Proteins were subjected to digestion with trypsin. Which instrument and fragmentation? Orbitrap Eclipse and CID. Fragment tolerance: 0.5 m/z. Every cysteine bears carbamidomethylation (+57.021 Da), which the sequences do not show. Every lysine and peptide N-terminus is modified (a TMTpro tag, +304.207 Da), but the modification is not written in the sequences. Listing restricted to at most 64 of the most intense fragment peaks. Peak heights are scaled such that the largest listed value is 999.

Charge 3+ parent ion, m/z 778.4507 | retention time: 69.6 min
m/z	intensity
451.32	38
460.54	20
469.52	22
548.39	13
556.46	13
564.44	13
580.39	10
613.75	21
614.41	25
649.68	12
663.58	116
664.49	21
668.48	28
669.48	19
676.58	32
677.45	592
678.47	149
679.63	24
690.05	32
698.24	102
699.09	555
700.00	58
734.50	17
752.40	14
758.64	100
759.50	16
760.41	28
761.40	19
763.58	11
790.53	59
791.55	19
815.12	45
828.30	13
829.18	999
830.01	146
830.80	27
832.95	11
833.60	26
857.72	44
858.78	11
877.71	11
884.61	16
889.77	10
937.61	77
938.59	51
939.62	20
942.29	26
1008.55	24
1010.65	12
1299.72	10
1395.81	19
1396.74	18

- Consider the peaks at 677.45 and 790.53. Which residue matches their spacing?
  Taking the difference yields 113.08, in agreement with leucine or isoleucine (L/I), residue mass 113.08.

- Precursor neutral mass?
  Using (m/z − 1.00728) × 3, the mass is 2332.330 Da.

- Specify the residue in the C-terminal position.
  Lysine, symbol K.

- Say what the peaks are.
  m/z 451.32: y1 +K
m/z 677.45: y3 +PE
m/z 790.53: y4 +L
m/z 937.61: y5 +F
m/z 469.52: y5²⁺
m/z 1008.55: y6 +A
m/z 613.75: b9²⁺
m/z 663.58: b10²⁺ +V
m/z 699.09: b11²⁺ +A
m/z 829.18: b13²⁺ +FL
m/z 690.05: b11-H2O²⁺
m/z 614.41: a3
m/z 678.47: y3 isotope
m/z 791.55: y4 isotope
m/z 938.59: y5 isotope

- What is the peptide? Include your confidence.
  EAHGIVVTDVAFLPEK (99%)

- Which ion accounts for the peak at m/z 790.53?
  The peak at m/z 790.53 belongs to y4, i.e. the last 4 residues (LPEK), charge 1+.

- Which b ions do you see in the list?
  b9, b10, b11 and b13.

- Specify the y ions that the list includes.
  y1, y3, y4, y5 and y6.

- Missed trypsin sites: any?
  None were missed.